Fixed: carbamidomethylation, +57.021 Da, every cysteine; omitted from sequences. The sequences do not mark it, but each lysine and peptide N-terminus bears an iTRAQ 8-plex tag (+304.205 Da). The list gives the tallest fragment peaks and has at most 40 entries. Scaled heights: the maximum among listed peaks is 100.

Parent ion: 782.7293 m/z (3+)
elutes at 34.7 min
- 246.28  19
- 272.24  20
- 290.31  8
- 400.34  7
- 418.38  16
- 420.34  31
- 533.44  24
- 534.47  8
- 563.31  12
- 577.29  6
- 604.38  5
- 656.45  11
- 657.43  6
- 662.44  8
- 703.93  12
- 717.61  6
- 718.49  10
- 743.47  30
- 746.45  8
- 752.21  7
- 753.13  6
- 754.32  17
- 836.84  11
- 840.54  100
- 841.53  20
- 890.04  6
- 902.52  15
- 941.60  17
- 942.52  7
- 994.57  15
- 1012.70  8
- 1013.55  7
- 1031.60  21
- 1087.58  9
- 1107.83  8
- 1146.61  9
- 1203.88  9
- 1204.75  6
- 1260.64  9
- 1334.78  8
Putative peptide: DPSLDTNSSLATPSPSPEAR
Estimated probability: 0.99
Other candidates: none found
Elemental formula: C91[13C]7H160N27[15N]O38 | Calculated monoisotopic mass: 2345.1654 Da | Cleavages seen: 10 of 19 | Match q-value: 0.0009 | Precursor neutral mass: 2345.166 Da | Order taken from the database: P2-S3, D5-S9, P15-E18, A19-R20
Identified fragments: y2 = 246.28 | b1 = 420.34 | y11++ = 563.31 | b3 = 604.38 | y6 = 656.45 | y6 13C = 657.43 | b4 = 717.61 | y7 = 743.47 | b12++ = 754.32 | y8 = 840.54 | y8 13C = 841.53 | y9 = 941.60 | y9 13C = 942.52 | y10-H2O = 994.57 | y10 = 1012.70 | b10 = 1334.78

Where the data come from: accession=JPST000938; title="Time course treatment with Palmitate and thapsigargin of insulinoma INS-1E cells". Sampled organism(s): Rattus rattus. Protease used: trypsin. Instrument: LTQ Orbitrap Velos (fragmentation by CID). Fragment m/z values are accurate only to about 0.5.